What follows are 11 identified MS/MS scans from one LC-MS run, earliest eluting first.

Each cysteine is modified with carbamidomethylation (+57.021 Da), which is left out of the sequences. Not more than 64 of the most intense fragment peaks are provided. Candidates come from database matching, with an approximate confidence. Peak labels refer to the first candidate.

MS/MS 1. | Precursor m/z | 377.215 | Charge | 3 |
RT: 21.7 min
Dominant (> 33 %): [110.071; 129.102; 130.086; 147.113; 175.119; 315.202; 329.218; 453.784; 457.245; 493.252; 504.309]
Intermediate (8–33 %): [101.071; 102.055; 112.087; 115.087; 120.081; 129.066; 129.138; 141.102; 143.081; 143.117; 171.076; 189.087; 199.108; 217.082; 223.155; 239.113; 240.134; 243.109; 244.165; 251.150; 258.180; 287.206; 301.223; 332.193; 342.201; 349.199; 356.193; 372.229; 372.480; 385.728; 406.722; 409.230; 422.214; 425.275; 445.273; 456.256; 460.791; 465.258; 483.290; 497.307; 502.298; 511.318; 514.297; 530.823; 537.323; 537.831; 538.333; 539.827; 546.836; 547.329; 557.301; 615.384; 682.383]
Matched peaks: 129.102 [y1-H2O] | 147.113 [y1] | 130.086 [y1-NH3] | 422.214 [y8-NH3 2+] | 332.193 [y3] | 445.273 [y4] | 101.071 [Imm-Q] | 112.087 [Imm-R-NH3]
Sequence: RLKGDDLGQK (0.90)
Bonds covered: 3 of 9

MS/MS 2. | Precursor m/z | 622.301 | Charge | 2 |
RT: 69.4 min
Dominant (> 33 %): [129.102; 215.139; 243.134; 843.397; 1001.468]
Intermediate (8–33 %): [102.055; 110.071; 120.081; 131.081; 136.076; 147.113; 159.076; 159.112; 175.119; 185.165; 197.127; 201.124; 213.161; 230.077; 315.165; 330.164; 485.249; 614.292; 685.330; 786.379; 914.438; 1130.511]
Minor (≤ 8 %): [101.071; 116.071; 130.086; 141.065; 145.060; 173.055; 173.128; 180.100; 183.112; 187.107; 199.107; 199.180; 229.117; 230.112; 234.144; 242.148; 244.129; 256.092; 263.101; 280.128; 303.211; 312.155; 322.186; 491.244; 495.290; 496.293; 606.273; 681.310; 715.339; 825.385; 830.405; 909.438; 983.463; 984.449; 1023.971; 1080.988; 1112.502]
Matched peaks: 1001.468 [y9] | 215.139 [a2] | 843.397 [y7] | 243.134 [b2] | 914.438 [y8] | 685.330 [y5] | 175.119 [y1] | 136.076 [Imm-Y] | 485.249 [y3] | 614.292 [y4] | 1130.511 [y10] | 131.081 [int(SA-CO)] | 786.379 [y6] | 120.081 [Imm-F] | 102.055 [Imm-E] | 159.076 [int(SA)] | 330.164 [b3] | 230.112 [int(AGT)] | 312.155 [b3-H2O] | 141.065 [int(SA-H2O)] | 983.463 [y9-H2O] | 1112.502 [y10-H2O] | 825.385 [y7-H2O] | 322.186 [y2] | 984.449 [y9-NH3]
Sequence: LESAGTAEYFR (0.99)
Bonds covered: 10 of 10

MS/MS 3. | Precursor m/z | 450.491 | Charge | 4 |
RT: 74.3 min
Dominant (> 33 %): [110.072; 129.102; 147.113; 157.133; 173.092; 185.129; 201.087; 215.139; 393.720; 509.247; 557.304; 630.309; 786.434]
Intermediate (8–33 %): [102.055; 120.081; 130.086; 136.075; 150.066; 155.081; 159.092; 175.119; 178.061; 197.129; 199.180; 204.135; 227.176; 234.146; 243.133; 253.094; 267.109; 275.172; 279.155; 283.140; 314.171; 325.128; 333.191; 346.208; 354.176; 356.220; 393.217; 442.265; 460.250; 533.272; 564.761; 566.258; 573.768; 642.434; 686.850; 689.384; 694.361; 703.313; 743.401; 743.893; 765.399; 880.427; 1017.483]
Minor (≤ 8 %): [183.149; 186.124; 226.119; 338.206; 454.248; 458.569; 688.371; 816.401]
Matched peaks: 557.304 [y6] | 157.133 [a2] | 129.102 [y1-H2O] | 110.072 [Imm-H] | 215.139 [int(EL-CO)] | 201.087 [int(AE)] | 509.247 [y10 2+] | 147.113 [y1] | 185.129 [b2] | 630.309 [y12 2+] | 173.092 [int(AE-CO)] | 314.171 [b3] | 199.180 [int(LL-CO)] | 686.850 [y13 2+] | 279.155 [y6 2+] | 243.133 [int(EL)] | 204.135 [y2] | 573.768 [y11 2+] | 130.086 [y1-NH3] | 227.176 [int(LL)] | 880.427 [y9] | 564.761 [y11-H2O 2+] | 102.055 [Imm-E] | 346.208 [y4] | 275.172 [y3] | 253.094 [int(HD)] | 460.250 [y5] | 765.399 [y8] | 694.361 [y7] | 283.140 [int(PNA)] | 356.220 [int(ELL)] | 354.176 [int(PNAA)] | 267.109 [int(EH)] | 1017.483 [y10] | 338.206 [int(ELL-H2O)] | 186.124 [y2-H2O]
Sequence: LAELLLEHDAHPNAAGK (0.99)
Bonds covered: 15 of 16

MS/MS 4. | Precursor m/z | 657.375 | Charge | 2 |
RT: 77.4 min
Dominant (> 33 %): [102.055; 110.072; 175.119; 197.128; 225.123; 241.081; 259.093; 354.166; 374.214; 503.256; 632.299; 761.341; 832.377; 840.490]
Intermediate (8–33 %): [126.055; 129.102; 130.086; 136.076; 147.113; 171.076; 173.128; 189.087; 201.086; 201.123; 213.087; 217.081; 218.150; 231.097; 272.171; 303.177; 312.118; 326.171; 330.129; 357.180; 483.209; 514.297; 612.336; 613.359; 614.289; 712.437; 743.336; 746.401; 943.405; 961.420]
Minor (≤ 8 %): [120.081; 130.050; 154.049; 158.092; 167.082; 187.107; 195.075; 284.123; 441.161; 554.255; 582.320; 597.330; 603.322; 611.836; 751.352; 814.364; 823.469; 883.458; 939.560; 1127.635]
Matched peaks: 102.055 [Imm-E] | 175.119 [y1] | 840.490 [y7] | 272.171 [y2] | 613.359 [y5] | 712.437 [y6] | 357.180 [b4-H2O] | 514.297 [y4] | 158.092 [y1-NH3] | 939.560 [y8] | 823.469 [y7-NH3] | 1127.635 [y10] | 187.107 [b2]
Sequence: VSSTVQVVLEPR (0.90)
Bonds covered: 8 of 11

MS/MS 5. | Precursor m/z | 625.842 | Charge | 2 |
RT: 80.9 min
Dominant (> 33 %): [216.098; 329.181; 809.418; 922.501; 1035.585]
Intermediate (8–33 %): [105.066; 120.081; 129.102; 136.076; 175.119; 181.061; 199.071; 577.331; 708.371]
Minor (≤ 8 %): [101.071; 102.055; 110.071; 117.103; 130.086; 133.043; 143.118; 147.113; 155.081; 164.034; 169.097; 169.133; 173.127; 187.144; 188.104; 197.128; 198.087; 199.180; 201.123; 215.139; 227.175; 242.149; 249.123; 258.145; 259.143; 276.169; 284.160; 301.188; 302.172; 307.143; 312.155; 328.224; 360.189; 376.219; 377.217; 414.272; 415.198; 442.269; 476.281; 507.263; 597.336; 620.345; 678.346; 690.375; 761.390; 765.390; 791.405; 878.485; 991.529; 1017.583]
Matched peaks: 216.098 [b2] | 809.418 [y7] | 922.501 [y8] | 1035.585 [y9] | 329.181 [b3] | 708.371 [y6] | 577.331 [y5] | 175.119 [y1] | 199.071 [b2-NH3] | 199.180 [int(LI-CO)] | 377.217 [y3] | 312.155 [b3-NH3] | 476.281 [y4] | 284.160 [int(TVT-H2O)] | 791.405 [y7-H2O] | 227.175 [int(LI)] | 101.071 [Imm-Q] | 188.104 [a2] | 201.123 [int(TV)] | 360.189 [y3-NH3] | 198.087 [b2-H2O] | 215.139 [int(IT)] | 276.169 [y2] | 1017.583 [y9-H2O] | 301.188 [a3] | 442.269 [b4] | 414.272 [a4] | 328.224 [int(LIT)] | 259.143 [y2-NH3] | 197.128 [int(IT-H2O)] | 302.172 [int(TVT)] | 242.149 [int(QL)] | 187.144 [int(IT-CO)] | 173.127 [int(TV-CO)]
Sequence: SQLITMTVTTR (0.99)
Bonds covered: 9 of 10

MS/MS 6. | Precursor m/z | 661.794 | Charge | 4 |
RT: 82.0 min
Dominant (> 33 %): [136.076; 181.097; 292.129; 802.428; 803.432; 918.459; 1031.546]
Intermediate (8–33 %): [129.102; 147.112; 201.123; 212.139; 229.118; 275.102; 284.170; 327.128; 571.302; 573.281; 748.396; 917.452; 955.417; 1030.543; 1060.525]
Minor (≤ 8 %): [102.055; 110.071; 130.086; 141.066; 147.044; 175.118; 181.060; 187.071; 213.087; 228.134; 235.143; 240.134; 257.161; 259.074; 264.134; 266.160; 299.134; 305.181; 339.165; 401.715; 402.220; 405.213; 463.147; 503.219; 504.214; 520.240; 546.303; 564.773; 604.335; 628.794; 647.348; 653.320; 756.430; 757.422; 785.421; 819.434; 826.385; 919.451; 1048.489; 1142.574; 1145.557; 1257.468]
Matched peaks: 136.076 [Imm-Y] | 573.281 [y10 2+] | 147.112 [y1] | 748.396 [y6] | 284.170 [y2] | 327.128 [int(PDN)] | 129.102 [y1-H2O] | 647.348 [y5] | 110.071 [Imm-H] | 102.055 [Imm-E] | 1145.557 [y10] | 130.086 [y1-NH3] | 187.071 [b2] | 266.160 [y2-H2O] | 564.773 [y10-NH3 2+] | 819.434 [y7] | 546.303 [y4] | 1257.468 [b10] | 628.794 [y11-H2O 2+] | 463.147 [b4]
Sequence: ADEM(ox)YDKCIDLEPDNATTYVHK (0.99)
Bonds covered: 10 of 21

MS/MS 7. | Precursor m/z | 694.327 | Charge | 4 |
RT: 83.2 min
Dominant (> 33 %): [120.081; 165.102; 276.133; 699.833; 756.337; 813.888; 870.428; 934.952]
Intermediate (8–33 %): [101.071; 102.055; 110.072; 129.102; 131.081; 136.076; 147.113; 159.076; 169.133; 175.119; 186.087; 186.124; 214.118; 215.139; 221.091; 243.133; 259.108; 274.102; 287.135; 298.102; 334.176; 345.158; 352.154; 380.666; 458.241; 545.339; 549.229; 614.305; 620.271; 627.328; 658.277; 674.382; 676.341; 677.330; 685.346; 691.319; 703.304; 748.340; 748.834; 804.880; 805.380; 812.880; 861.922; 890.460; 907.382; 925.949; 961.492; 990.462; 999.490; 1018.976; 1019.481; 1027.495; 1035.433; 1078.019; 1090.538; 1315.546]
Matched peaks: 120.081 [Imm-F] | 813.888 [y14 2+] | 870.428 [y15 2+] | 276.133 [b2] | 699.833 [y12 2+] | 934.952 [y16 2+] | 1027.495 [y18 2+] | 274.102 [int(SAD)] | 345.158 [b3-H2O] | 961.492 [y8] | 925.949 [y16-H2O 2+] | 129.102 [y1-H2O] | 1090.538 [y9] | 186.087 [int(GQ)] | 159.076 [int(SA)] | 259.108 [b2-NH3] | 102.055 [Imm-E] | 131.081 [int(SA-CO)] | 890.460 [y7] | 1078.019 [y19 2+] | 110.072 [Imm-H] | 101.071 [Imm-Q] | 545.339 [y4] | 805.380 [y14-NH3 2+] | 147.113 [y1] | 1019.481 [y18-NH3 2+ iso1] | 748.834 [y13-NH3 2+] | 614.305 [y10 2+] | 215.139 [int(EL-CO)] | 620.271 [b6] | 804.880 [y14-H2O 2+] | 990.462 [y17-NH3 2+] | 549.229 [b5] | 691.319 [y12-NH3 2+] | 243.133 [int(EL)] | 1035.433 [b10] | 861.922 [y15-NH3 2+] | 674.382 [y5] | 287.135 [int(QSA)] | 748.340 [y13-H2O 2+] | 703.304 [b7-H2O] | 1018.976 [y18-NH3 2+]
Sequence: FQSADATGQELLDGNHEASEEIREK (0.99)
Bonds covered: 15 of 24

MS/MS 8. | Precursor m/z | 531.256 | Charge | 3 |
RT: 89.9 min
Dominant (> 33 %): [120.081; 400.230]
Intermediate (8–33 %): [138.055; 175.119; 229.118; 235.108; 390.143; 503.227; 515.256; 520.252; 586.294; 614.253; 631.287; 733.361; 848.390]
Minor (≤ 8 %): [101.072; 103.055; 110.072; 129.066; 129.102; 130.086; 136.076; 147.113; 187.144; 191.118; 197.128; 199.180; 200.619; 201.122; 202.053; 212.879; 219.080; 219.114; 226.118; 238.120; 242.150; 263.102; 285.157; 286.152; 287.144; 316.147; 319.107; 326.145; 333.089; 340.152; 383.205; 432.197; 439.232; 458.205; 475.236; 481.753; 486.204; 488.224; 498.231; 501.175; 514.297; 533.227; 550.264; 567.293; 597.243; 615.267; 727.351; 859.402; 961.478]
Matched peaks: 400.230 [y3] | 120.081 [Imm-F] | 848.390 [y7] | 733.361 [y6] | 175.119 [y1] | 390.143 [b4] | 503.227 [b5] | 586.294 [y5] | 515.256 [y4] | 235.108 [int(DF-CO)] | 614.253 [b6-NH3] | 631.287 [b6] | 229.118 [int(ID)] | 383.205 [y3-NH3] | 101.072 [Imm-Q] | 486.204 [b5-NH3] | 961.478 [y8] | 859.402 [b8] | 201.122 [int(ID-CO)] | 219.080 [b2] | 475.236 [a5] | 200.619 [y3 2+] | 439.232 [b5-CH4SO] | 226.118 [int(PQ)] | 242.150 [int(LQ)] | 263.102 [int(DF)] | 191.118 [int(FA-CO)] | 498.231 [y4-NH3] | 319.107 [int(M(ox)GN)] | 219.114 [int(FA)] | 285.157 [int(GNL)] | 286.152 [y2-NH3] | 326.145 [b4-CH4SO] | 727.351 [b7-NH3]
Sequence: AM(ox)GNLQIDFADPQR (0.99)
Bonds covered: 10 of 13

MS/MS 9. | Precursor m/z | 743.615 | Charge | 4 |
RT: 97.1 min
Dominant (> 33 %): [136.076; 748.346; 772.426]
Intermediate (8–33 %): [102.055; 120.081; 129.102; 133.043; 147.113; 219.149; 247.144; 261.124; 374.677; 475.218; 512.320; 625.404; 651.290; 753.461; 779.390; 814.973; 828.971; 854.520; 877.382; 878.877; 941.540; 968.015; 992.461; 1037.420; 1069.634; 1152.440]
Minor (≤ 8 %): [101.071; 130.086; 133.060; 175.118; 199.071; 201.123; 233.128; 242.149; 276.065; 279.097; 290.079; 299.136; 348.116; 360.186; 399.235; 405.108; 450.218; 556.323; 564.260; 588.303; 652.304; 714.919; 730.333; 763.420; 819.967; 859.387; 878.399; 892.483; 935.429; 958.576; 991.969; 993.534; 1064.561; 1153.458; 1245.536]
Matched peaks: 748.346 [y7] | 136.076 [Imm-Y] | 772.426 [b13 2+] | 374.677 [y7 2+] | 828.971 [b14 2+] | 625.404 [b5] | 753.461 [b6] | 475.218 [int(PYVD)] | 1069.634 [b9] | 968.015 [b16 2+] | 1037.420 [y9] | 941.540 [b8] | 512.320 [b4] | 1152.440 [y10] | 129.102 [y1-H2O] | 651.290 [y6] | 102.055 [Imm-E] | 261.124 [int(PY)] | 133.043 [Imm-C(cam)] | 854.520 [b7] | 877.382 [y8] | 147.113 [y1] | 279.097 [int(YD)] | 233.128 [int(PY-CO)] | 564.260 [y5] | 290.079 [int(CE)] | 859.387 [y8-H2O] | 450.218 [y4] | 730.333 [y7-H2O] | 819.967 [b14-H2O 2+] | 276.065 [int(DC)] | 763.420 [b13-H2O 2+] | 130.086 [y1-NH3] | 714.919 [b12 2+] | 405.108 [int(DCE)] | 101.071 [Imm-Q] | 588.303 [int(PYVDI)] | 399.235 [b3] | 242.149 [int(IQ)] | 299.136 [int(PSN)]
Sequence: RLELIQTSKPYVDIYDCEPSNSSEK (0.99)
Bonds covered: 18 of 24

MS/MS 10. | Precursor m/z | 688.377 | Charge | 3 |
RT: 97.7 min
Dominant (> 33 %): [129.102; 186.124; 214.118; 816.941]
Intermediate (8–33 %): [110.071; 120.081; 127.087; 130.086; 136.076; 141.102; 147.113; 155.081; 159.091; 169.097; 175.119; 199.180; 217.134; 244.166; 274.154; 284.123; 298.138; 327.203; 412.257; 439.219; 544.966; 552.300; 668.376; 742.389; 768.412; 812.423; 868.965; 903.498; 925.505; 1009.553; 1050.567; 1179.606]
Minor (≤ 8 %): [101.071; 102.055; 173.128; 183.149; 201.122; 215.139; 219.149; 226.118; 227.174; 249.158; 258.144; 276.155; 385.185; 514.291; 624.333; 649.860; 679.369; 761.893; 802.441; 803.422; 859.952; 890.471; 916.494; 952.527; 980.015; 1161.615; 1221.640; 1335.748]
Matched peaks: 186.124 [a2] | 214.118 [b2] | 129.102 [y1-H2O] | 925.505 [y15 2+] | 812.423 [y13 2+] | 120.081 [Imm-F] | 868.965 [y14 2+] | 327.203 [b3] | 439.219 [y3] | 110.071 [Imm-H] | 136.076 [Imm-Y] | 147.113 [y1] | 1179.606 [y9] | 903.498 [y7] | 552.300 [y4] | 1050.567 [y8] | 130.086 [y1-NH3] | 199.180 [int(IL-CO)] | 227.174 [int(IL)] | 803.422 [y13-H2O 2+] | 802.441 [y6] | 679.369 [b12-NH3 2+] | 761.893 [y12 2+] | 102.055 [Imm-E] | 916.494 [y15-H2O 2+] | 276.155 [y2] | 215.139 [int(LT)] | 859.952 [y14-H2O 2+] | 258.144 [y2-H2O]
Sequence: NVILTTNKEFTLHIYEK (0.99)
Bonds covered: 12 of 16

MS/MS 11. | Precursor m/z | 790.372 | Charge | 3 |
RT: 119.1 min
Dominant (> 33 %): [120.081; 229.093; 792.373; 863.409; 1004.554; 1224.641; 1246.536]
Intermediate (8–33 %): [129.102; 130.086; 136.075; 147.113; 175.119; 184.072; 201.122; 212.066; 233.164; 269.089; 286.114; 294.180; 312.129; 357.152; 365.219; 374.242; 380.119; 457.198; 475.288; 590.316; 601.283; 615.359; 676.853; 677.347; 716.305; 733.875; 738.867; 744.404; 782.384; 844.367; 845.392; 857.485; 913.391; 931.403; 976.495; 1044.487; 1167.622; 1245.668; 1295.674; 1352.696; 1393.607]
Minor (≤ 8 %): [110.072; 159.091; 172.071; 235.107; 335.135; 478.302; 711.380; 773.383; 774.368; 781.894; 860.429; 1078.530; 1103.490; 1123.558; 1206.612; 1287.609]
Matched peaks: 863.409 [y8] | 120.081 [Imm-F] | 792.373 [y7] | 1246.536 [b11] | 976.495 [y9] | 677.347 [y6] | 129.102 [y1-H2O] | 147.113 [y1] | 931.403 [b8] | 1393.607 [b12] | 913.391 [b8-H2O] | 475.288 [y4] | 716.305 [b6] | 130.086 [y1-NH3] | 601.283 [b5] | 844.367 [b7] | 1044.487 [b9] | 590.316 [y5] | 201.122 [int(SL)] | 457.198 [b8-H2O 2+] | 845.392 [y8-H2O] | 374.242 [y3] | 1123.558 [y10] | 774.368 [y7-H2O] | 1103.490 [b20-NH3 2+]
Sequence: KDDLEDQSLSDFIADSDTNLK (0.99)
Bonds covered: 14 of 20

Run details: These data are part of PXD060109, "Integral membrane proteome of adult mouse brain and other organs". The biological material was derived from Mus musculus. Experimental condition: genotype: wild type; material: spleen; extract: integral membrane fraction (carbonate-extracted); time: adult. Proteins were digested with trypsin.